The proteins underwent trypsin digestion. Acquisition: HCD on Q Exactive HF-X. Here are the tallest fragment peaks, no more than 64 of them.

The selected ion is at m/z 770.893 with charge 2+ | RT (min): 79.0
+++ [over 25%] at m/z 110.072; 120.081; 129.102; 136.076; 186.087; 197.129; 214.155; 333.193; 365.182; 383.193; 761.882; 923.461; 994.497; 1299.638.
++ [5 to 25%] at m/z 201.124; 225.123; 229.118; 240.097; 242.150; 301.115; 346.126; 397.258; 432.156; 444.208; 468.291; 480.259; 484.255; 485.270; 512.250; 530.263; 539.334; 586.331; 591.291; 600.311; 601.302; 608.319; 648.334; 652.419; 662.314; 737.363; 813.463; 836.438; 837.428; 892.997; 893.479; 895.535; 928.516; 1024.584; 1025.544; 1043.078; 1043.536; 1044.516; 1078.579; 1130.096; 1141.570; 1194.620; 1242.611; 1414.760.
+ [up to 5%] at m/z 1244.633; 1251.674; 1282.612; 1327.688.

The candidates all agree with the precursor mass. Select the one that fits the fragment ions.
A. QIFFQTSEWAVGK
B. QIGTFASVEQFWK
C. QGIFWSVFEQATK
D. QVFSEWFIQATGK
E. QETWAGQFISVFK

B, peptide QIGTFASVEQFWK. Ion matches (b and y): 2 for A, 11 for B, 2 for C, 0 for D and 0 for E.

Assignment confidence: high, 99%
Annotation: 333.193 y2; 480.259 y3; 608.319 y4; 737.363 y5; 836.438 y6; 923.461 y7; 994.497 y8; 1141.570 y9; 1242.611 y10; 1299.638 y11; 242.150 b2; 129.102 y1-18; 591.291 y4-17; 1282.612 y11-17; 225.123 b2-17; 383.193 b4-17; 530.263 b5-17; 600.311 b6-18; 601.302 b6-17; 214.155 a2; 761.882 parent-18^2; 201.124 int. VE-28; 229.118 int. VE; 444.208 int. SVEQ; 120.081 immonium F